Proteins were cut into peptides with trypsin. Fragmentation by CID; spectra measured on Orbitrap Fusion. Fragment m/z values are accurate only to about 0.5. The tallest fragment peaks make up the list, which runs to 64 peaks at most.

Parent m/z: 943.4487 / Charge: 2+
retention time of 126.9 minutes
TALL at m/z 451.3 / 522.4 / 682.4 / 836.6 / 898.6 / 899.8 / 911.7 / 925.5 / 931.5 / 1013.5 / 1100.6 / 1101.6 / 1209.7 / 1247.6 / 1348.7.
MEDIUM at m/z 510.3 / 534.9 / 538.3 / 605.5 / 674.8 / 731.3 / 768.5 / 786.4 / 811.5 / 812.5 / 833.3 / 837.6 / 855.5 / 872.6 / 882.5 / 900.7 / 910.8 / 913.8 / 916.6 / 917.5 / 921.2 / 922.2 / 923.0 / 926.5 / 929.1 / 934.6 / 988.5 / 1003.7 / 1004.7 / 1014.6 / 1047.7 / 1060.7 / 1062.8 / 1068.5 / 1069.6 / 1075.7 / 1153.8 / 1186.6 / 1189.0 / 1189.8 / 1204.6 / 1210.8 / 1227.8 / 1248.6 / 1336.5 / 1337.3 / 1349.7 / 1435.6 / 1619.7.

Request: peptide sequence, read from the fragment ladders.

With a charge of 2+, the precursor at m/z 943.4487 amounts to 1884.883 Da as a neutral molecule.

The y-ion series, read from the C-terminus, with a start of 19.018 (water plus a proton):
y1 451.3: +432.3 = K(+304.21)
y2 522.4: +71.1 = A
y3 682.4: +160.0 = C(+57.02)
y4 811.5: +129.1 = E
y5 898.6: +87.1 = S
y6 1013.5: +114.9 = D
y7 1100.6: +87.1 = S
y8 1247.6: +147.0 = F
y9 1348.7: +101.1 = T
Last y -> MH+ (whole peptide): 537.2 = a gap of unknown composition

With a proton (1.007) as the starting point, the b ladder from the N-terminus reads:
b ion 538.3: +537.3 = a gap of unknown composition
b ion 786.4: +248.1 = possibly F + T, or M(+15.99) + T (order not shown)
b ion 988.5: +202.1 = possibly A + M, or D + S, or T + T (order not shown)
b ion 1204.6: +216.1 = possibly D + T, or E + S (order not shown)
b ion 1435.6: +231.0 = possibly A + C(+57.02) (order not shown)
Going from the last b ion to the whole peptide (MH+ minus water): 432.3 = K(+304.21)

Together the steps give {537.3}TFSDSEC[Carbamidomethyl]AK[TMTpro], with each open stretch written as its mass.

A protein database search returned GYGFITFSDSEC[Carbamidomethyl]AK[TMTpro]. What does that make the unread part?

Gap 537.3 -> GYGFI (537.259)
The peptide's calculated mass is 1884.889 Da.

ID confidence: 99%
Labelled peaks: 451.3: y(1), 522.4: y(2), 682.4: y(3), 811.5: y(4), 898.6: y(5), 1013.5: y(6), 1100.6: y(7), 1247.6: y(8), 1348.7: y(9), 538.3: b(5), 786.4: b(7), 988.5: b(9), 1204.6: b(11), 1435.6: b(13), 768.5: b(7)-H2O, 855.5: b(8)-H2O, 1186.6: b(11)-H2O, 510.3: a(5), 934.6: precursor-H2O^2+, 812.5: y(4) M+1, 1014.6: y(6) M+1, 1101.6: y(7) M+1, 1248.6: y(8) M+1, 1349.7: y(9) M+1